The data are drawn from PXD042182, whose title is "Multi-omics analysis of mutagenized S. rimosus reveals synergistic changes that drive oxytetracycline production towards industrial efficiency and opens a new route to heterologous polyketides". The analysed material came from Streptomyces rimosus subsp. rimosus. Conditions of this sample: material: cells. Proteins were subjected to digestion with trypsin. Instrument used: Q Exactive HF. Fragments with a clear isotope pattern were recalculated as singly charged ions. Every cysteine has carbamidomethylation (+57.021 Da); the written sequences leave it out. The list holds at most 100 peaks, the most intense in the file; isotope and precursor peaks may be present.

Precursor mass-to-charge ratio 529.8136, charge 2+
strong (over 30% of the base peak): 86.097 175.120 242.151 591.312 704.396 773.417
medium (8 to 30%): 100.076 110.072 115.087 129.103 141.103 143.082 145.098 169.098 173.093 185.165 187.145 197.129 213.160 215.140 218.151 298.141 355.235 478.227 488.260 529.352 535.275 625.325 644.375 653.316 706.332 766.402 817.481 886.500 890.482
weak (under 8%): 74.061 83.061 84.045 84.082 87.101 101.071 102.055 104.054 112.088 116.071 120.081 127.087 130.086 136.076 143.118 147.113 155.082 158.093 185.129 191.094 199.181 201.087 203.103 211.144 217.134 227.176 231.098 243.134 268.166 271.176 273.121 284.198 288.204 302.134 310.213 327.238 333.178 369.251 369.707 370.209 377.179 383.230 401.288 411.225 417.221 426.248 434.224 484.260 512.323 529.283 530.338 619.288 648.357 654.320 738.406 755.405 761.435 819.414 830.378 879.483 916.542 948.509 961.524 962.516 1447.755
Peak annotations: 175.120 y1 +R; 377.179 y3 +SD; 478.227 y4 +T; 591.312 y5 +I; 704.396 y6 +L; 817.481 y7 +L; 916.542 y8 +V; 143.082 b2 +AA; 242.151 b3 +V; 355.235 b4 +L; 158.093 y1-NH3; 273.121 y2-NH3; 115.087 a2; 327.238 a4; 284.198 int(AVL); 74.061 immonium T; 86.097 immonium L/I; 112.088 immonium R-NH3; 87.101 immonium L/I+i
Possible peptides: {"AAVLLITSDR": 0.99}
Calculated monoisotopic mass: 1057.6132 Da
Error: -0.5 ppm
Share of listed intensity explained: 36%
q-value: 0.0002
Protein's organism: Streptomyces rimosus